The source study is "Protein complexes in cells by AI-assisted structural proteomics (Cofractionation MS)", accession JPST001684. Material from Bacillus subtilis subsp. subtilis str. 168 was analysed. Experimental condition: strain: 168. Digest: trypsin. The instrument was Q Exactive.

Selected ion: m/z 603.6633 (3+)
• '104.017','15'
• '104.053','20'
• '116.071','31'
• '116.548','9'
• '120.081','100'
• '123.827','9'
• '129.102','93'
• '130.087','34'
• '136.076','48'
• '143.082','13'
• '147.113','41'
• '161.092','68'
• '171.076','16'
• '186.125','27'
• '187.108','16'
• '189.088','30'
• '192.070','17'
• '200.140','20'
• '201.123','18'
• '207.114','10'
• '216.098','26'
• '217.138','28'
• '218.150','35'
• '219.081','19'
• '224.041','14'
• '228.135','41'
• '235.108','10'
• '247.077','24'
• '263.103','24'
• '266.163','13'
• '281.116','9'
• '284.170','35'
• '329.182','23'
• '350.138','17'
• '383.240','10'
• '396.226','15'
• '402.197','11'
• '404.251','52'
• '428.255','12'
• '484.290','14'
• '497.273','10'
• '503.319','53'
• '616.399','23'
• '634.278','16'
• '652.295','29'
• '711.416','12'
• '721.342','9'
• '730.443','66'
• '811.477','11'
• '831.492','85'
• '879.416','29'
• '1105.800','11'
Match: ASKDSYLNVTNIVSVAK
Posterior probability: 99%
Lower-ranked matches: none found
Modified residues: none | Formula: C79H133N21O27 | Share of listed intensity explained: 48% | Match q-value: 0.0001 | Source protein: Biotin carboxylase 1 (accC1, P49787) | Organism: Bacillus subtilis | Precursor neutral mass: 1807.968 Da
Interpreted peaks: 129.102 is y1-H2O, 130.087 is y1-NH3, 136.076 is immonium Y, 147.113 is y1, 200.140 is y2-H2O, 201.123 is y2-NH3, 218.150 is y2, 329.182 is internal-TNI, 402.197 is b4, 404.251 is y4, 503.319 is y5, 616.399 is y6, 634.278 is b6-H2O, 652.295 is b6, 730.443 is y7, 831.492 is y8, 879.416 is b8